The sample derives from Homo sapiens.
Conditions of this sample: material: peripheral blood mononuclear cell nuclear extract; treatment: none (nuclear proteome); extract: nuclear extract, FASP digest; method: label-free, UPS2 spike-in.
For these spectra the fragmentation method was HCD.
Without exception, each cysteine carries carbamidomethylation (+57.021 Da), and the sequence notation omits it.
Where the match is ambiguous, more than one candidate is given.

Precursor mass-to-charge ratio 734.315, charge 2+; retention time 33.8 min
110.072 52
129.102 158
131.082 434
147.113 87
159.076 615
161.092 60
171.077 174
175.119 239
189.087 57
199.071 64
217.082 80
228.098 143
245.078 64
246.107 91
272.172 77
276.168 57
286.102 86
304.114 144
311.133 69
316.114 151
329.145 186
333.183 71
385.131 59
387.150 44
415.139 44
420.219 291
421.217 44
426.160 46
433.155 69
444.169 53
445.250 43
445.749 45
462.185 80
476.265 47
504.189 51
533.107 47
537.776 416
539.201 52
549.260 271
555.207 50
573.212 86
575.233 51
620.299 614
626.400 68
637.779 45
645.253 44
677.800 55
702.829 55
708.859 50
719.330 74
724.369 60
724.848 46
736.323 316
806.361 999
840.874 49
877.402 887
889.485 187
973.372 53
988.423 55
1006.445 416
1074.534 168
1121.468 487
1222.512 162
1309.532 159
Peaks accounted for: 175.12 is y1 | 276.17 is y2 | 333.18 is y3 | 420.22 is y4 | 549.26 is y5 | 620.30 is y6 | 806.36 is y8 | 877.40 is y9 | 1006.45 is y10 | 1121.47 is y11 | 1222.51 is y12 | 1309.53 is y13 | 159.08 is b2 | 246.11 is b3 | 462.19 is b5 | 988.42 is y10-H2O | 228.10 is b3-H2O | 329.15 is b4-H2O | 444.17 is b5-H2O | 573.21 is b6-H2O | 131.08 is a2 | 161.09 is int. ST-CO | 171.08 is int. ST-H2O | 189.09 is int. ST | 199.07 is int. TD-H2O | 217.08 is int. TD | 245.08 is int. DE | 286.10 is int. STD-H2O | 304.11 is int. STD | 316.11 is int. DEA | 387.15 is int. DEAA | 433.16 is int. STDE
Candidates, best first:
#1 SASTDEAADAESGTR, probability 0.99
Modified residues: none
Elemental formula: C55H90N18O29
Share of listed intensity explained: 73%
Bonds covered: 12 of 14
From protein: CDKN2A-interacting protein (CDKN2AIP, Q9NXV6)
Protein's organism: Homo sapiens
Precursor neutral mass: 1466.615 Da
Residues whose order the peaks leave open: S1-A2, A8-D9